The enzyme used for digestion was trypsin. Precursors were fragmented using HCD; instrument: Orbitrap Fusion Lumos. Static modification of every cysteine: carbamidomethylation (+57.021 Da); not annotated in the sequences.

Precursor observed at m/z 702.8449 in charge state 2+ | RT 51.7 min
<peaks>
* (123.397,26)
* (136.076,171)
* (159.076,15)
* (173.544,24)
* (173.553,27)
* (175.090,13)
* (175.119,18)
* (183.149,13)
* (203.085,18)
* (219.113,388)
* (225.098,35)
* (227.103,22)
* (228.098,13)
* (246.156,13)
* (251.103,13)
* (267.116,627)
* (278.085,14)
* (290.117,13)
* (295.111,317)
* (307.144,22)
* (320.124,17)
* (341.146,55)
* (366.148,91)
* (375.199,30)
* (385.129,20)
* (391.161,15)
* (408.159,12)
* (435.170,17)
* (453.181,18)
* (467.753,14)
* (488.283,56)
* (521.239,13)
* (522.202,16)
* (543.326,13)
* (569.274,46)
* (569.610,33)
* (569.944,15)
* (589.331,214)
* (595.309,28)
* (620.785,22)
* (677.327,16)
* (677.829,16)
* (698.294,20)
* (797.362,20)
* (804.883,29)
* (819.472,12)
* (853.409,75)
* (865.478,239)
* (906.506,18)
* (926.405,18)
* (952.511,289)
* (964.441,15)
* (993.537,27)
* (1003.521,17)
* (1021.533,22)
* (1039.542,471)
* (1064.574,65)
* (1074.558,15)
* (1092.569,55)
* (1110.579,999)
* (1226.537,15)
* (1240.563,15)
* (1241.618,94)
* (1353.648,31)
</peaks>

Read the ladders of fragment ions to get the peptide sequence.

The precursor m/z of 702.8449 at charge 2+ translates to a neutral mass of 1403.675 Da.

Stepping through the y ions from the C-terminus, beginning from water plus a proton (19.018):
y1 175.119: +156.101 = R
y2 246.156: +71.037 = A
y3 375.199: +129.043 = possibly E
y4 488.283: +113.084 = L/I
y5 589.331: +101.048 = T
y7 865.478: +276.147 = a gap that could be L/I + Y
y8 952.511: +87.033 = S
y9 1039.542: +87.031 = S
y10 1110.579: +71.037 = A
y11 1241.618: +131.039 = M
MH+ exceeds the last y ion by 163.06, corresponding to Y

b ladder, starting at 1.007 for a proton, read from the N-terminus:
b2 295.111: +294.104 = a gap that could be F + M(+15.99), or M + Y
b3 366.148: +71.037 = A
b4 453.181: +87.033 = S

Partial sequence: YMASS[276.147 Da]TL[129.043 Da]AR. Any L could be I.

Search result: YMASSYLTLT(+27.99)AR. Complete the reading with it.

276.147 Da is YL, whose residues add up to 276.147.
129.043 Da is T(+27.99), whose residues add up to 129.043.
Its calculated mass is 1403.676 Da, and the precursor gives 1403.675.

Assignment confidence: 90%
Peaks accounted for: 175.119 y1 +R, 246.156 y2 +A, 375.199 y3 +T(+27.99), 488.283 y4 +L, 589.331 y5 +T, 865.478 y7 +YL, 952.511 y8 +S, 1039.542 y9 +S, 1110.579 y10 +A, 1241.618 y11 +M, 295.111 b2 +YM, 366.148 b3 +A, 453.181 b4 +S, 467.753 y8-H2O++, 1021.533 y9-H2O, 1092.569 y10-H2O, 435.170 b4-H2O, 522.202 b5-H2O, 267.116 a2, 159.076 internal-AS, 175.090 internal-MA-CO, 203.085 internal-MA, 251.103 internal-SY, 290.117 internal-MAS, 136.076 immonium Y